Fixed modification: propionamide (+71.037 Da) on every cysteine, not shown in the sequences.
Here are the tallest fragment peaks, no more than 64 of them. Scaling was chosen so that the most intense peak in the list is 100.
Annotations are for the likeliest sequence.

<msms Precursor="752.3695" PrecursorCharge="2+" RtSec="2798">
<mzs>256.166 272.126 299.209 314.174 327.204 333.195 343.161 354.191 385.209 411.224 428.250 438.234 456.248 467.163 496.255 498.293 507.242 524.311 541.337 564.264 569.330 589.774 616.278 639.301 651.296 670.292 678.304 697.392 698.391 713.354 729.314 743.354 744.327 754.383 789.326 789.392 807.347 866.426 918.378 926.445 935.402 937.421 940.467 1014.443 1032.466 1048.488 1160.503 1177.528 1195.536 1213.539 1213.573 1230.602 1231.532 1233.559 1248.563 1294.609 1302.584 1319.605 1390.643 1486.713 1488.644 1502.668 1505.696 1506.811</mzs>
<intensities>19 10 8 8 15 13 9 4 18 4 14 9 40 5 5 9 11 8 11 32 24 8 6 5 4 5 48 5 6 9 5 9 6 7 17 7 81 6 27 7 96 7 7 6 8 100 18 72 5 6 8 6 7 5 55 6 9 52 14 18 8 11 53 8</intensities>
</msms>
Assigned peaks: 333.195 y2 +WK; 507.242 y3 +C; 564.264 y4 +G; 678.304 y5 +N; 807.347 y6 +E; 935.402 y7 +Q; 1048.488 y8 +L; 1177.528 y9 +E; 1248.563 y10 +A; 1319.605 y11 +A; 1390.643 y12 +A; 256.166 b3 +LAA; 327.204 b4 +A; 456.248 b5 +E; 569.330 b6 +L; 697.392 b7 +Q; 940.467 b9 +EN; 789.326 y6-18; 918.378 y7-17; 1160.503 y9-17; 1231.532 y10-17; 616.278 y10-17(2+); 1302.584 y11-17; 651.296 y11-18(2+); 438.234 b5-18; 299.209 a4; 428.250 a5; 541.337 a6; 743.354 parent-18(2+); 272.126 int. AAE; 314.174 int. AEL; 343.161 int. AAAE; 385.209 int. AAEL
Peptide: LAAAELQENGCWK, 0.99
PTMs: only the fixed ones; Elemental formula: C65H102N18O21S; Mass error: +3.8 ppm; Matched intensity: 77%; Bond coverage: 11 of 12; Order taken from the database: W12-K13

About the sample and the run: The sample was taken from Homo sapiens. Sample details: material: cerebral cortex; clinical group: chronic traumatic encephalopathy; extract: sarkosyl-insoluble fraction. Cleaved with trypsin. Run on timsTOF Pro.